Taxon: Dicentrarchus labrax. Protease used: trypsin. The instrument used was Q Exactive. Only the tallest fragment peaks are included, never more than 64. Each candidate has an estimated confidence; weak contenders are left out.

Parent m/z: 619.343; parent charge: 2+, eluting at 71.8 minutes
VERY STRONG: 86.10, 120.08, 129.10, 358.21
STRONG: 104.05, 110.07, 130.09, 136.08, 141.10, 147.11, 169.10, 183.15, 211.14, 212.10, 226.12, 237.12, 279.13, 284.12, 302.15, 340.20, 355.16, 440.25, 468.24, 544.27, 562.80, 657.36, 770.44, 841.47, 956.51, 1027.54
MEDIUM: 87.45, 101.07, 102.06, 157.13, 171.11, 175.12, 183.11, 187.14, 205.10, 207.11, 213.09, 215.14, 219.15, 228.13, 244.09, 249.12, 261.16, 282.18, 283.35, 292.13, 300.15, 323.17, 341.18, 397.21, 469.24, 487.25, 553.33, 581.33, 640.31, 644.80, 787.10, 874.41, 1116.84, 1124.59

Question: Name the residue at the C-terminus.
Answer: Lysine (K)

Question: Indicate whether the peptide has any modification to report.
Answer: No, there is none to report.

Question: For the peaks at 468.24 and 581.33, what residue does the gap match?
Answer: The spacing comes out at 113.09. That corresponds to leucine or isoleucine (L/I), residue mass 113.08.

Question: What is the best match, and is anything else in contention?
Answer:
1) LPADALLGEPNK | 0.99

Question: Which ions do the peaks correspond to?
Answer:
y1	147.11
y2	261.16
y3	358.21
y4	487.25
y5	544.27
y6	657.36
y7	770.44
y8	841.47
y9	956.51
y10	1027.54
y11	1124.59
y11²⁺	562.80
b2	211.14
b3	282.18
b4	397.21
b5	468.24
b6	581.33
y1-H2O	129.10
y1-NH3	130.09
y3-H2O	340.20
y3-NH3	341.18
y4-H2O	469.24
a2	183.15
a5	440.25
a6	553.33
PA-CO internal	141.10
PA internal	169.10
LG internal	171.11
PN internal	212.10
PAD internal	284.12
DAL internal	300.15
PADA internal	355.16
imm. L/I	86.10
imm. E	102.06

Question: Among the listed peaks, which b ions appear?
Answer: b2, b3, b4, b5 and b6.

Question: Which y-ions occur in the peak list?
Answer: y1, y2, y3, y4, y5, y6, y7, y8, y9, y10 and y11.

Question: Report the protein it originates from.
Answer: Long-chain specific acyl-CoA dehydrogenase, mitochondrial (acadl, A0A8C4IX49), residues 302 to 313.